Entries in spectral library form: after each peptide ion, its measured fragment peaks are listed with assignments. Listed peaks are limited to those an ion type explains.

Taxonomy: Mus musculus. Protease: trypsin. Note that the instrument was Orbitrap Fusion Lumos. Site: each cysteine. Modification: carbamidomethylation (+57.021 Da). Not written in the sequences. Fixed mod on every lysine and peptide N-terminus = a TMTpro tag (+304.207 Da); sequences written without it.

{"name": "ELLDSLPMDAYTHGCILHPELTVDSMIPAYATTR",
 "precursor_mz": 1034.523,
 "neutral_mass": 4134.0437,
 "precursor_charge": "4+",
 "peaks": [[110.0717, 57, "Imm-H"], [136.0758, 11, "Imm-Y"], [175.1200, 13, "y1"], [199.1087, 10, "int(PE-CO)"], [227.1036, 25, "int(PE)"], [340.1892, 12, "int(PEL)"], [344.1291, 37, "int(PMD)"], [415.1668, 14, "int(PMDA)"], [434.2594, 19, "b1"], [547.3433, 38, "b2"], [611.3160, 11, "y5"], [660.4324, 21, "b3"], [762.3846, 13, "y7-NH3"], [775.4594, 53, "b4"], [779.4072, 100, "y7"], [844.4758, 31, "b5-H2O"], [862.4868, 74, "b5"], [892.4915, 20, "y8"], [957.5582, 23, "b6-H2O"], [975.5713, 54, "b6"], [1004.4821, 17, "b15++"], [1023.5353, 10, "y9"], [1110.5663, 37, "y10"], [1117.5719, 8, "b17++"], [1118.0681, 16, "b17++ iso1"], [1225.5989, 26, "y11"], [1324.6626, 15, "y12"], [1425.7133, 14, "y13"], [1764.9086, 14, "y16"]]}
Confidence: 0.99

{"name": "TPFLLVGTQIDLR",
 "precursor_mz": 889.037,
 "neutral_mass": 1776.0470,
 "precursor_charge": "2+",
 "peaks": [[101.0715, 6, "Imm-Q"], [120.0817, 10, "Imm-F"], [158.0930, 7, "y1-NH3"], [175.1197, 34, "y1"], [217.1355, 7, "int(PF-CO)"], [245.1300, 11, "int(PF)"], [271.1777, 8, "y2-NH3"], [288.2044, 100, "y2"], [305.2155, 26, "whole tag"], [358.2142, 19, "int(PFL)"], [378.2692, 21, "a1"], [406.2645, 51, "b1"], [471.2975, 12, "int(PFLL)"], [650.3874, 10, "b3"], [763.4687, 18, "b4"], [802.4404, 12, "y7"], [876.5566, 10, "b5"], [901.5181, 10, "y8"], [1371.8002, 14, "y12"]]}
Confidence: 0.99